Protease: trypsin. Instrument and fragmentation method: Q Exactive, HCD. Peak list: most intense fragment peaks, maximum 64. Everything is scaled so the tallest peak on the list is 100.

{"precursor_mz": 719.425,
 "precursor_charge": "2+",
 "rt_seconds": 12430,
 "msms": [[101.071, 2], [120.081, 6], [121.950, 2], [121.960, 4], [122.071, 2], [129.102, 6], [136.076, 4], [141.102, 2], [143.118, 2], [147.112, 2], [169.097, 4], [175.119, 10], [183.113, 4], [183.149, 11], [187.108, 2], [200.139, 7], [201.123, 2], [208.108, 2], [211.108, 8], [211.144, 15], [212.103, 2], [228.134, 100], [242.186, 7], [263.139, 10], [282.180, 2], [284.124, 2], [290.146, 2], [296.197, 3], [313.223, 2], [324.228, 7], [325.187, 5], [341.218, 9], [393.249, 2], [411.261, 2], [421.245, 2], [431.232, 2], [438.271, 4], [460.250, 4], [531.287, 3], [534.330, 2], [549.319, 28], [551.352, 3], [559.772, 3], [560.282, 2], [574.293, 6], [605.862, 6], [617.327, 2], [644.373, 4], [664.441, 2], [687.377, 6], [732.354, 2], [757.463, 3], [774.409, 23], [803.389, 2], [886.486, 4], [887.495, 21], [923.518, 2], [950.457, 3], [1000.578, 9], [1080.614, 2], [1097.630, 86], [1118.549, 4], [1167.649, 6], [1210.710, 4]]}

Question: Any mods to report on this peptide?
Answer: Modifications to report: none.

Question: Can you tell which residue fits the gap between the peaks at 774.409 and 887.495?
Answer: Gap 113.086: leucine or isoleucine (L/I), residue mass 113.084.

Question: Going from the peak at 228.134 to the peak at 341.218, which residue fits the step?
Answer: The gap equals 113.084 and corresponds to leucine or isoleucine (L/I), which has a residue mass of 113.084.

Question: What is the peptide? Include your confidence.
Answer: LNIPLLSLNAVDR, probability 0.99

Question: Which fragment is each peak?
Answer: 228.134 -> b2 | 1097.630 -> y10 | 549.319 -> y10^2 | 774.409 -> y7 | 887.495 -> y8 | 211.144 -> internal IP | 183.149 -> internal IP-CO | 175.119 -> y1 | 341.218 -> b3 | 1000.578 -> y9 | 211.108 -> b2-NH3 | 200.139 -> a2 | 324.228 -> internal IPL | 574.293 -> y5 | 687.377 -> y6 | 605.862 -> y11^2 | 325.187 -> internal NIP | 183.113 -> internal LS-H2O | 460.250 -> y4 | 1210.710 -> y11 | 438.271 -> b4 | 551.352 -> b5 | 201.123 -> internal LS | 664.441 -> b6 | 290.146 -> y2 | 534.330 -> b5-NH3 | 421.245 -> b4-NH3 | 313.223 -> a3 | 1080.614 -> y10-NH3 | 411.261 -> internal PLLS